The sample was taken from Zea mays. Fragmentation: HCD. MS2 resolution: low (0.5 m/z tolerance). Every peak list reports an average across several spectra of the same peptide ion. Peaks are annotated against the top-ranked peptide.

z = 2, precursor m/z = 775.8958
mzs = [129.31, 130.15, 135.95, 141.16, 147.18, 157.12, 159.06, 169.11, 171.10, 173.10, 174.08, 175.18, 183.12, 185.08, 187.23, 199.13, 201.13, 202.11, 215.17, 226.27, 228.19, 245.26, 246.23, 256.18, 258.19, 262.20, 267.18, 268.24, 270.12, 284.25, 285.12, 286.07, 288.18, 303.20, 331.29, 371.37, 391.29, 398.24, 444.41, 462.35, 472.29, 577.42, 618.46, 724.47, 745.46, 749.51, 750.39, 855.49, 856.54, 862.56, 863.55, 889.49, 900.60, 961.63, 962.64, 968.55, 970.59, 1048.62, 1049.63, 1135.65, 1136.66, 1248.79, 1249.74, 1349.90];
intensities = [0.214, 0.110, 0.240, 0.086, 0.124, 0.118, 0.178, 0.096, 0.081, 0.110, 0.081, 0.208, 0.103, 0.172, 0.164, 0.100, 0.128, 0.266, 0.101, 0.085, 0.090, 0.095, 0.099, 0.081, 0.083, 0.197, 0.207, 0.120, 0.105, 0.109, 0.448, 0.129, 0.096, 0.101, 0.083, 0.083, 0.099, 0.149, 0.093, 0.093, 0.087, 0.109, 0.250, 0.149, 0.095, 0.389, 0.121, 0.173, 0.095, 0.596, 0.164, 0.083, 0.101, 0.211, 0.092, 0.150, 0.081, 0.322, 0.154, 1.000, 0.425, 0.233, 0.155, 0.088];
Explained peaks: y10 (1135.65) | y7 (862.56) | b3-H2O (285.12) | y10 isotope (1136.66) | y6 (749.51) | y9 (1048.62) | b2 (202.11) | y5 (618.46) | y11 (1248.79) | y8 (961.63) | y1 (175.18) | y2 (262.20) | b2-NH3 (185.08) | y7 isotope (863.55) | y11 isotope (1249.74) | y9 isotope (1049.63) | b4-H2O (398.24) | y6 isotope (750.39) | y1-H2O (157.12) | b3 (303.20) | y3 (391.29) | y8 isotope (962.64) | y12 (1349.90)
Interpretation: NSTISSVLMNLESR
Estimated confidence: 99%
Alternatives: -
Modified residues: none
Chemical formula: C63H111N19O24S
Theoretical neutral mass: 1549.7770 Da
Bond coverage: 11 of 13